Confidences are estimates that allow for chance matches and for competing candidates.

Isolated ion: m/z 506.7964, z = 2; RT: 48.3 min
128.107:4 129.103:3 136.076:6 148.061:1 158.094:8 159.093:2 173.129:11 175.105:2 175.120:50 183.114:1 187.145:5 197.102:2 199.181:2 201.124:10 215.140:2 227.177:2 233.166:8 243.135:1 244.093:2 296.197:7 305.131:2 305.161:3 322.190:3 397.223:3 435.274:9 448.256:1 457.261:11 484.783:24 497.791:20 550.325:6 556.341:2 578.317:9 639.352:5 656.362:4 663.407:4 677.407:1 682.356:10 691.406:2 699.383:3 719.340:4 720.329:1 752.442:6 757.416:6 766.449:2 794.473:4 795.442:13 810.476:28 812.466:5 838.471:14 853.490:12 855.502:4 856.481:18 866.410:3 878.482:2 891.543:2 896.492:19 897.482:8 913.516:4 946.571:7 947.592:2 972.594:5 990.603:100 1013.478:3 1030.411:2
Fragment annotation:
m/z 175.120: y1 +R
m/z 322.190: y2 +F
m/z 435.274: y3 +L
m/z 699.383: y5 +LE[Cation:Na]
m/z 812.466: y6 +I
m/z 913.516: y7 +T
m/z 457.261: y7^2
m/z 201.124: b2 +VT
m/z 578.317: b5 +ILE[Cation:Na]
m/z 691.406: b6 +L
m/z 838.471: b7 +F
m/z 158.094: y1-NH3
m/z 305.161: y2-NH3
m/z 682.356: y5-NH3
m/z 795.442: y6-NH3
m/z 896.492: y7-NH3
m/z 448.256: y7-H2O^2
m/z 183.114: b2-H2O
m/z 296.197: b3-H2O
m/z 173.129: a2
m/z 550.325: a5
m/z 663.407: a6
m/z 810.476: a7
m/z 497.791: precursor-H2O^2
m/z 187.145: int TI-CO
m/z 199.181: int IL-CO
m/z 215.140: int TI
m/z 227.177: int IL
Call: VTILELFR and a sodium ion in place of a proton (+21.982 Da), position not fixed by the fragments
Probability: 90%
Source protein: Solute carrier family 2, facilitated glucose transporter member 1 (SLC2A1, P11166)
Residues: 257-264
Species: Homo sapiens
Precursor neutral mass: 1011.578 Da

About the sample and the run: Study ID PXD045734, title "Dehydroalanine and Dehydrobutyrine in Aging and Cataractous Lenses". The biological source of the sample is Homo sapiens. Conditions of this sample: material: lens fiber cells; extract: urea-insoluble fraction. Digestion enzyme: trypsin. Fragmentation: HCD; instrument: Q Exactive.